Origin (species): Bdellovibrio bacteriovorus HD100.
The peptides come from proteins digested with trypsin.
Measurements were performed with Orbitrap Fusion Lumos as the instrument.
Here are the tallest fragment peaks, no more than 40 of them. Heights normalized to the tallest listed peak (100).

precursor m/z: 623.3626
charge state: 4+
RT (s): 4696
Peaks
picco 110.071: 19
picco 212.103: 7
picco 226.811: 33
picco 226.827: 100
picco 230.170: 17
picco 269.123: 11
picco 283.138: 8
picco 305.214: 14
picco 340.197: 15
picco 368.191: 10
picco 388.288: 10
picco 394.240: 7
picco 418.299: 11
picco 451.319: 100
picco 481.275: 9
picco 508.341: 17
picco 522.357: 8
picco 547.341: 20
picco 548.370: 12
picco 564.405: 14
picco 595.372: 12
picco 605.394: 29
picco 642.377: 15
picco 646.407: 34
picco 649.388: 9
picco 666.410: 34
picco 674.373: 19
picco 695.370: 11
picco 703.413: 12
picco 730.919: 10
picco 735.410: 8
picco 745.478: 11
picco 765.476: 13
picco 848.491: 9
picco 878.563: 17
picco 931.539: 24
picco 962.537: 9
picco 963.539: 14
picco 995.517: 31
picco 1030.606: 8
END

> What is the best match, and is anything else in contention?
[+304.2071]-IEVVGEVISDK[+304.2071]M[+15.9949]DK[+304.2071]
Confidence: 99%

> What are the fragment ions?
y1 at 451.319, b3 at 646.407, b6 at 931.539, b2 at 547.341, y6^2 at 674.373, y6-64^2 at 642.377, intact tag at 305.214, y12-18^2 at 963.539, b1 at 418.299, y3-18 at 695.370, b4 at 745.478, y7^2 at 730.919, y3-64 at 649.388, b7 at 1030.606

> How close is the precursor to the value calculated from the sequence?
The m/z should be 623.3631 in theory, so the error is -0.8 ppm.

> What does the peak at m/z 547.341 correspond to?
The peak at m/z 547.341 belongs to b2, i.e. the first 2 residues (IE), charge 1+.

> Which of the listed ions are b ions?
b1, b2, b3, b4, b6 and b7.

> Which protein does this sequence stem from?
Small ribosomal subunit protein uS17 (rpsQ, Q6MJ23), residues 11 to 24.